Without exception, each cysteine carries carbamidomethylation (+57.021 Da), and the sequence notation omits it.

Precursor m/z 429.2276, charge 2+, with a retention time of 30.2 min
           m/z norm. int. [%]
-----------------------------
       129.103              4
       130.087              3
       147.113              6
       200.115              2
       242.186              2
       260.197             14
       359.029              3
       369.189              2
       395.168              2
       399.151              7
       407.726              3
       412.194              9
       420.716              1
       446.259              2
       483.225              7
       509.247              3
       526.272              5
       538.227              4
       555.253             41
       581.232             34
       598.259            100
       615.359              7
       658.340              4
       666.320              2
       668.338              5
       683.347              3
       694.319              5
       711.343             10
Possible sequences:
1) (pyro)-QSRGADLK [0.99]
Mods: cyclisation to pyroglutamate on the N-terminus
Molecular formula: C35H60N12O13
Calculated mass: 856.4403 Da
Explained intensity: 67%
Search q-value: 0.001
Protein match: LIX1-like protein (LIX1L, Q8IVB5)
Stretches of unproven order: Q1-G4, A5-D6
Explained peaks: 147.11 -> y1, 260.20 -> y2, 446.26 -> y4, 412.19 -> b4, 598.26 -> b6, 711.34 -> b7, 129.10 -> y1-18, 130.09 -> y1-17, 242.19 -> y2-18, 395.17 -> b4-17, 581.23 -> b6-17, 694.32 -> b7-17, 683.35 -> a7, 420.72 -> prec-17^2

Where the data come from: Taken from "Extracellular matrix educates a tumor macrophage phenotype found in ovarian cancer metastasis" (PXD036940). The sample derives from Homo sapiens. Sample details: clinical group: ovarian cancer metastasis; extract: ECM enrichment, urea solubilization, trypsin digest. Protein cleavage by trypsin. Which instrument? Q Exactive.